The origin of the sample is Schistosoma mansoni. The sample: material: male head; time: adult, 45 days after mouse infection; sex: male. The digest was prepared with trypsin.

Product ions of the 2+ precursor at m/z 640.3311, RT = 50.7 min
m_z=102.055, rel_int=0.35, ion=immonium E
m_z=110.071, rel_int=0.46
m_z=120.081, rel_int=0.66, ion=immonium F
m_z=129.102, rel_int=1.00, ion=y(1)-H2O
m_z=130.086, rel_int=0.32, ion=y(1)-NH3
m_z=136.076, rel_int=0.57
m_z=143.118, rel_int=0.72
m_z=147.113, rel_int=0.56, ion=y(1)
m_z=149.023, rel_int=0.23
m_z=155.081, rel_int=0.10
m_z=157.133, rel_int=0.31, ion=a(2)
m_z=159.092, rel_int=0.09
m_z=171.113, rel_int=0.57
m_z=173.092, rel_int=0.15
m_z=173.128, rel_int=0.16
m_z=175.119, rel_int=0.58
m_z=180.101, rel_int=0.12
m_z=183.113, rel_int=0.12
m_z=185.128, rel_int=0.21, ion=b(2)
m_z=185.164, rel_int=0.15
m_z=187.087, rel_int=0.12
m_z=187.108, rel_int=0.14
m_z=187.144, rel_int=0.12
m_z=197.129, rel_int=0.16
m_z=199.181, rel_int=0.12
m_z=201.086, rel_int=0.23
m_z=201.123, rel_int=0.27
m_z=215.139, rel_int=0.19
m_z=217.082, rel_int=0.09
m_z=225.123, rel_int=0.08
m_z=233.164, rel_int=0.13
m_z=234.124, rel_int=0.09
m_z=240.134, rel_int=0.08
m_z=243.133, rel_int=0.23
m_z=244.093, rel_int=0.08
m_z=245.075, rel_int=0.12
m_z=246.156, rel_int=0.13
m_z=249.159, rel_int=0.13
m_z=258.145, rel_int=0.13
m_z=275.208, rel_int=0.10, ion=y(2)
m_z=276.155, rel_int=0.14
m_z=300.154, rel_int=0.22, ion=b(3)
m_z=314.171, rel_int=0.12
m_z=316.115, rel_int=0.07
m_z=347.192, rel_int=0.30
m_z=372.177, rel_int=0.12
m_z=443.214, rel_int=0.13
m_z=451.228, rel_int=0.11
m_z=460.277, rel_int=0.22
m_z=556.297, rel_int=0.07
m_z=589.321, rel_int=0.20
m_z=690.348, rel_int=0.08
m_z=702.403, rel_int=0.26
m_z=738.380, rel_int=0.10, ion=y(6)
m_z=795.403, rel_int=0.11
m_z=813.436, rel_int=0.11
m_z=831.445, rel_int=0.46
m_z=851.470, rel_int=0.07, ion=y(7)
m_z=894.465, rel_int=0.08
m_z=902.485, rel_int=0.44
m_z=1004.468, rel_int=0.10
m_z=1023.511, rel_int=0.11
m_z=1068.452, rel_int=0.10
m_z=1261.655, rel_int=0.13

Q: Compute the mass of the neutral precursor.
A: Taking the proton mass 1.00728 off the m/z and then multiplying by 2 gives 1278.648 Da.

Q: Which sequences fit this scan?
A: LADELNFSDKK 99%

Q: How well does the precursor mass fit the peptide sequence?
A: The m/z calculates to 640.3301, so the error is +1.6 ppm.